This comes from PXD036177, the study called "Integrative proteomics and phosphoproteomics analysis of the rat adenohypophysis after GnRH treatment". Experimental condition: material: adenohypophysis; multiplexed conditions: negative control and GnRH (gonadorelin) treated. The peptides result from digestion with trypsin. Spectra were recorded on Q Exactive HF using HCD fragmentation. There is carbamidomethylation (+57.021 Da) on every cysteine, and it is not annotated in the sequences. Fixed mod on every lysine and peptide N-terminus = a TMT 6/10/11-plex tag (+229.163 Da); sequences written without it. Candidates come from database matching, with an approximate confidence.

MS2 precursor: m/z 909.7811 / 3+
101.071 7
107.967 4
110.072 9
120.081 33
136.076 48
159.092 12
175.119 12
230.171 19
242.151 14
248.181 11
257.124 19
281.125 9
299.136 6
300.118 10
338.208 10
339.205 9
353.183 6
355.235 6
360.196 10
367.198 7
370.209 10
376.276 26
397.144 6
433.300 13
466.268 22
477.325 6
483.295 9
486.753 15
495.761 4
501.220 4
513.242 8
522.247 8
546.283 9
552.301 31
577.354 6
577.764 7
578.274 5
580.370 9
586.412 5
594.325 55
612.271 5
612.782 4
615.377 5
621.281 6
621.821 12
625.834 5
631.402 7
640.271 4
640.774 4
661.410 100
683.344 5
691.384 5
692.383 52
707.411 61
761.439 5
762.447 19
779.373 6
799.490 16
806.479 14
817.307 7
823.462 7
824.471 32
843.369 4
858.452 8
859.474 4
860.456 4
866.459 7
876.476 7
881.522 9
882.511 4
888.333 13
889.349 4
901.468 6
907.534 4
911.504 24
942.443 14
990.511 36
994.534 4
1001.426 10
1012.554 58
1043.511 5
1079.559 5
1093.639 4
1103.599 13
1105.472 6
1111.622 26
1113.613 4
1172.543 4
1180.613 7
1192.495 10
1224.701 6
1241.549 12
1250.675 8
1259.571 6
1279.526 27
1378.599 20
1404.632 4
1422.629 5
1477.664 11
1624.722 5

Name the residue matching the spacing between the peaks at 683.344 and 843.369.
The observed gap, 160.025, agrees with the residue mass of cysteine (C) with carbamidomethylation, 160.031.

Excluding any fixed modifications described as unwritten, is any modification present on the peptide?
The answer is no.

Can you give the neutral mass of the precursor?
2726.321 Da, where the mass equals 3 times (m/z − 1.00728).

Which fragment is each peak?
175.12 -> y1 +R | 360.20 -> y3 +GQ | 546.28 -> y4 +W | 683.34 -> y5 +H | 843.37 -> y6 +C | 1105.47 -> y8 +DF | 1192.50 -> y9 +S | 1279.53 -> y10 +S | 640.27 -> y10(2+) | 1378.60 -> y11 +V | 1477.66 -> y12 +V | 1624.72 -> y13 +F | 577.35 -> b3 +YLA | 692.38 -> b4 +D | 876.48 -> b6 +PS | 990.51 -> b7 +N | 1103.60 -> b8 +L | 1250.68 -> b9 +F | 858.45 -> b6-H2O | 281.13 -> int(PSN-H2O) | 299.14 -> int(PSN) | 300.12 -> int(DPS) | 101.07 -> immonium Q | 110.07 -> immonium H | 120.08 -> immonium F | 136.08 -> immonium Y | 159.09 -> immonium W | 230.17 -> tag ion | 640.77 -> y10(2+) 13C

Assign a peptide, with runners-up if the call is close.
YLADPSNLFVVSSDFCHWGQR
Probability correct: 0.99

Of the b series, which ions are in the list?
b3, b4, b6, b7, b8 and b9.

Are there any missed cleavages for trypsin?
Zero missed sites.